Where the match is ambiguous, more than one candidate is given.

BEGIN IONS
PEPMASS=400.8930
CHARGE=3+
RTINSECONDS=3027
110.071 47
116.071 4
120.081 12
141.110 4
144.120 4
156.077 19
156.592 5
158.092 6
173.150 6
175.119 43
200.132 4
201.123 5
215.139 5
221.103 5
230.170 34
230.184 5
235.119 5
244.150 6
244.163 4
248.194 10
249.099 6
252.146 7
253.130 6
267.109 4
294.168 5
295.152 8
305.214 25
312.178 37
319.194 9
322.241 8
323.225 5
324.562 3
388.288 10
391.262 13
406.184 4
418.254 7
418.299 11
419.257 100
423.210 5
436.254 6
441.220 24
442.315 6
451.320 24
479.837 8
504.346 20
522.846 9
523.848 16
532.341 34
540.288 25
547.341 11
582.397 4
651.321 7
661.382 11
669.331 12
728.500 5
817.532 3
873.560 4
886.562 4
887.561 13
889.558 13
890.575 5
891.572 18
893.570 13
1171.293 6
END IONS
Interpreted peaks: y1+ at 175.119; y2+ at 312.178; y2++ at 156.592; y3+ at 441.220; y4+ at 540.288; y5+ at 669.331; b1+ at 419.257; b2+ at 532.341; b3+ at 661.382; y1-NH3+ at 158.092; y2-H2O+ at 294.168; y2-NH3+ at 295.152; y3-H2O+ at 423.210; y5-H2O+ at 651.321; a1+ at 391.262; a2+ at 504.346; int. EH-H2O at 249.099; int. EH at 267.109; imm H at 110.071; tag ion at 305.214
Candidates:
  [TMTpro]-NLEVEHR, probability 99%
Molecular formula: C45[13C]7H86N14[15N]2O16
Calculated mass: 1199.6583 Da
Error: -1.0 ppm
Backbone bonds with an ion: 6 of 6
From protein: Girdin (CCDC88A, Q3V6T2)
Taxon: Homo sapiens
Observed mass: 1199.657 Da

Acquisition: organism=Homo sapiens. Digestion enzyme: trypsin. Acquired on Orbitrap Exploris 480 with HCD.